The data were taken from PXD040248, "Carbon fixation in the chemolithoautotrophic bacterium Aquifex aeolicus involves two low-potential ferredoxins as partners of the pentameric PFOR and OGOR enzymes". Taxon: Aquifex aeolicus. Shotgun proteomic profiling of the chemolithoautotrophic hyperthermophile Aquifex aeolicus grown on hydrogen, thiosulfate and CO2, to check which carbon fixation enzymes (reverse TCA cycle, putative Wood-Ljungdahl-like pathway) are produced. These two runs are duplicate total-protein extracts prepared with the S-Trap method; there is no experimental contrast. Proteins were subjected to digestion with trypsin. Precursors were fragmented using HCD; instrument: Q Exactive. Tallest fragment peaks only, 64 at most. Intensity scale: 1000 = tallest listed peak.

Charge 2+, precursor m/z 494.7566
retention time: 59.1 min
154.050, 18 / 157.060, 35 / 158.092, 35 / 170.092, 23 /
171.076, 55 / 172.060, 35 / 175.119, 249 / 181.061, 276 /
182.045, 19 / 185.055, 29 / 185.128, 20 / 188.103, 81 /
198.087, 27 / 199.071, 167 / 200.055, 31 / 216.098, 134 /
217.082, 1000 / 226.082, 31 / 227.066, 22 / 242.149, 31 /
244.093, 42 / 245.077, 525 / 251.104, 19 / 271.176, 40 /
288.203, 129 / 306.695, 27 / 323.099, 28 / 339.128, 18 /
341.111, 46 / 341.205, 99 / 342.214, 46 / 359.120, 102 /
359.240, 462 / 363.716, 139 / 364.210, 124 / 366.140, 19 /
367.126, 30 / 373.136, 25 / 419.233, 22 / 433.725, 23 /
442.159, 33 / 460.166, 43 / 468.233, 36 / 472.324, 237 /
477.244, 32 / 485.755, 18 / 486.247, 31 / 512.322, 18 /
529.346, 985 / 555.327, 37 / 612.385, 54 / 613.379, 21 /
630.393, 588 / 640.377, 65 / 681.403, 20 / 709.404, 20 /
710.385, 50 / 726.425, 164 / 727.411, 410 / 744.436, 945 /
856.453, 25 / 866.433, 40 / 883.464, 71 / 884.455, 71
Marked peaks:
y1 +R: 175.119
y2 +L: 288.203
y3 +A: 359.240
y4 +L: 472.324
y5 +G: 529.346
y6 +T: 630.393
y7 +N: 744.436
b2 +DE: 245.077
b3 +N: 359.120
b4 +T: 460.166
y1-NH3: 158.092
y2-NH3: 271.176
y3-NH3: 342.214
y5-NH3: 512.322
y6-H2O: 612.385
y6-H2O++: 306.695
y7-H2O: 726.425
y7-NH3: 727.411
y7-H2O++: 363.716
y7-NH3++: 364.210
y8-NH3: 856.453
b2-H2O: 227.066
b3-H2O: 341.111
b4-H2O: 442.159
a2: 217.082
precursor-H2O++: 485.755
precursor-NH3++: 486.247
internal LA: 185.128
internal NT-CO: 188.103
internal NT-H2O: 198.087
internal NT: 216.098
internal EN-H2O: 226.082
internal GLA: 242.149
internal EN: 244.093
Match: DENTGLALR
Certainty: 99%
Cleavages seen: 7 of 8
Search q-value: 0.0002
Organism: Aquifex aeolicus
Observed mass: 987.499 Da